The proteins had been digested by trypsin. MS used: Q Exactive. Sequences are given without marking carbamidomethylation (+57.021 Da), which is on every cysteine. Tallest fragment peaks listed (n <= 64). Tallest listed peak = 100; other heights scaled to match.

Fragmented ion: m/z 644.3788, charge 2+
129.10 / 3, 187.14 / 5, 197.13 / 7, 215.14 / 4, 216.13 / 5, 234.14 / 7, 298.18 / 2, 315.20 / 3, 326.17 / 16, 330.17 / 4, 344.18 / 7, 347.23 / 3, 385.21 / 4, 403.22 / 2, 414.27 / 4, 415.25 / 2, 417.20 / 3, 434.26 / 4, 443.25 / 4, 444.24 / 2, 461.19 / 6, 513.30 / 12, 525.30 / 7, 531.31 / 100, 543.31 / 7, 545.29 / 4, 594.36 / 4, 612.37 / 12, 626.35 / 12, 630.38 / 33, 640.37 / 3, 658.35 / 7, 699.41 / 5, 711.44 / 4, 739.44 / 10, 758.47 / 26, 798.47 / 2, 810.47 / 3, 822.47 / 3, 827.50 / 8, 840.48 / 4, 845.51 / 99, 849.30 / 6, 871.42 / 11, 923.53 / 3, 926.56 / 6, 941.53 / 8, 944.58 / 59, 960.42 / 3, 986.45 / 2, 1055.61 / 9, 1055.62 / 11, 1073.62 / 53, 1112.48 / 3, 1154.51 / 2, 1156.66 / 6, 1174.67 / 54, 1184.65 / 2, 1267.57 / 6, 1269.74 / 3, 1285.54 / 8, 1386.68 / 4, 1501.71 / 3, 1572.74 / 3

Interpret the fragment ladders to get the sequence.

A precursor at m/z 644.3788 with charge 2+ means a neutral mass of 1286.743 Da.

The y-ion series, read from the C-terminus, with a start of 19.018 (water plus a proton):
y2 234.14: +215.12 = possibly K + S (order not shown)
y3 347.23: +113.09 = L/I
y4 434.26: +87.03 = S
y5 531.31: +97.05 = P
y6 630.38: +99.07 = V
y7 758.47: +128.09 = K
y8 845.51: +87.04 = S
y9 944.58: +99.07 = V
y10 1073.62: +129.04 = E
y11 1174.67: +101.05 = T
Delta mass, final y ion to intact peptide (MH+): 113.08 = L/I

b series read N-terminus first; origin at a proton (1.007):
b2 215.14: +214.13 = possibly L/I + T (order not shown)
b3 344.18: +129.04 = E
b4 443.25: +99.07 = V
b(n) 941.53: +498.28 = a gap, not read here
Gap between the last b ion and the whole peptide (MH+, less water): 328.21 = a gap, not read here

Partial sequence: LTEVSKVPSL<215.12>. Mass does not tell L from I, so L stands for either.

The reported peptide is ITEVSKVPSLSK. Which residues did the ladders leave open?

SK weighs 215.127, for the gap of 215.12.
Peptide mass: 1286.745 Da (calculated).

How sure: 0.99
Marked peaks: y(2) 234.14, y(3) 347.23, y(4) 434.26, y(5) 531.31, y(6) 630.38, y(7) 758.47, y(8) 845.51, y(9) 944.58, y(10) 1073.62, y(11) 1174.67, b(2) 215.14, b(3) 344.18, b(4) 443.25, b(9) 941.53, y(1)-H2O 129.10, y(2)-H2O 216.13, y(5)-H2O 513.30, y(6)-H2O 612.37, y(8)-H2O 827.50, y(10)-H2O 1055.61, y(11)-H2O 1156.66, b(2)-H2O 197.13, b(3)-H2O 326.17, b(6)-H2O 640.37, b(7)-H2O 739.44, b(9)-H2O 923.53, a(2) 187.14, PSL internal 298.18, VSK internal 315.20, TEV internal 330.17, PSLS internal 385.21, VSKV internal 414.27, TEVS internal 417.20, EVSK internal 444.24